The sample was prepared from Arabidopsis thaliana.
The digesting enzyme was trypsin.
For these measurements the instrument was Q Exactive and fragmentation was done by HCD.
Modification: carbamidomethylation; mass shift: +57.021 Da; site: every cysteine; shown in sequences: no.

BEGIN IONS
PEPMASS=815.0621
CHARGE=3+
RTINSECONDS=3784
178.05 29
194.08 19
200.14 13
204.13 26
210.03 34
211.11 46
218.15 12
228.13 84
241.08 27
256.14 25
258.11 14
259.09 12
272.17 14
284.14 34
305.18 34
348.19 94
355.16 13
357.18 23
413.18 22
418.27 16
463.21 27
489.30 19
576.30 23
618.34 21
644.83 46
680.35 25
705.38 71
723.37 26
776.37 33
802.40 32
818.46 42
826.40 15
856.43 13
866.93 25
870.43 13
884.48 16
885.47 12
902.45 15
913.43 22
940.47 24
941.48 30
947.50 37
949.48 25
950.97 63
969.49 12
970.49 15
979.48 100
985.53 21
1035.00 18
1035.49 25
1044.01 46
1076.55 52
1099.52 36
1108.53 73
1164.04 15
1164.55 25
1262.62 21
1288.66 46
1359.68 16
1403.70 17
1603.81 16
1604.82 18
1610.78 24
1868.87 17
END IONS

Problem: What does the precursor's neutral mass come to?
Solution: 2442.164 Da, calculated as (m/z − 1.00728) × 3.

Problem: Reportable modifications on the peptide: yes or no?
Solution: No modifications to list.

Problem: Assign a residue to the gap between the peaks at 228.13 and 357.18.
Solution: Difference 129.05, in line with glutamate (E) (residue mass 129.04).

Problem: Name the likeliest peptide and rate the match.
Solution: VQEEGPAESLDYRVFFLDGSGK [0.99]

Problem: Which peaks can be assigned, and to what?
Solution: y18^2 (979.48), y4 (348.19), b2 (228.13), y20^2 (1108.53), y17^2 (950.97), y11^2 (644.83), y19^2 (1044.01), y11 (1288.66), b2-17 (211.11), y20-18^2 (1099.52), y14^2 (802.40), internal-EE-18 (241.08), y5 (463.21), y2 (204.13), y7 (723.37), y19-17^2 (1035.49), y15^2 (866.93), y21-17^2 13C (1164.55), b3 (357.18), y6 (576.30), y19-18^2 (1035.00), y14 13C (1604.82), y12 (1403.70), y14 (1603.81), y21-17^2 (1164.04), y18-18^2 (970.49), y16^2 (902.45), internal-QE (258.11), y8 (870.43), internal-EGPA (355.16), a2 (200.14), y9 (969.49), internal-EE (259.09)